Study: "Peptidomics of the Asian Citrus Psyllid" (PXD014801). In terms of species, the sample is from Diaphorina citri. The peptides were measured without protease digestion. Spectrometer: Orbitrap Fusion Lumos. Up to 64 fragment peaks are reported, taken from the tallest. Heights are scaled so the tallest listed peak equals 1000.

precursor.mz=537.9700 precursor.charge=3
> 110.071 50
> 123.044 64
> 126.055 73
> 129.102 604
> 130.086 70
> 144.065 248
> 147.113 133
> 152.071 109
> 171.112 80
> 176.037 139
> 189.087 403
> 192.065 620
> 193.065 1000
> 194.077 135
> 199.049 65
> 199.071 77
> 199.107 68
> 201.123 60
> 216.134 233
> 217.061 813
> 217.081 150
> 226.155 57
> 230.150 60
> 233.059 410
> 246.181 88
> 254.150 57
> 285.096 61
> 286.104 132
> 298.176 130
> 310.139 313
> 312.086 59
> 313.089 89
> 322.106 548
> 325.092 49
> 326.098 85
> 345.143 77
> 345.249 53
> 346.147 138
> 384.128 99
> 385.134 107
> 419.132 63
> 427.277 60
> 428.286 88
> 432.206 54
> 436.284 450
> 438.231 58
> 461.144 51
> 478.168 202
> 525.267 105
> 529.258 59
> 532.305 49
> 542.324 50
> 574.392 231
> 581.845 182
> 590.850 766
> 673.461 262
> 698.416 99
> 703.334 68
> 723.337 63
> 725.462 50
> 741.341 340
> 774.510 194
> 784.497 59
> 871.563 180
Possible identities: {"DTSKPPDPTVTKVVK": "99%"}
Mods: none
Calculated monoisotopic mass: 1610.8879 Da
Precursor error: +0.1 ppm
Share of listed intensity explained: 46%
Cleavages seen: 10 of 14
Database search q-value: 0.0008
Residues whose order the peaks leave open: D1-T2, S3-K4, P6-D7, T11-K12
Ion assignments: 590.850 is y11++; 129.102 is y1-H2O; 436.284 is y8++; 189.087 is a2; 741.341 is b7; 310.139 is int PPD; 673.461 is y6; 574.392 is y5; 774.510 is y7; 581.845 is y11-H2O++; 871.563 is y8; 217.081 is b2; 147.113 is y1; 286.104 is b3-H2O; 298.176 is int PTV; 698.416 is y13++; 428.286 is int VTKV; 246.181 is y2; 199.071 is b2-H2O; 130.086 is y1-NH3; 723.337 is b7-H2O; 427.277 is y8-H2O++; 529.258 is b5; 438.231 is int KPPD; 432.206 is b4; 345.249 is y3; 542.324 is y10++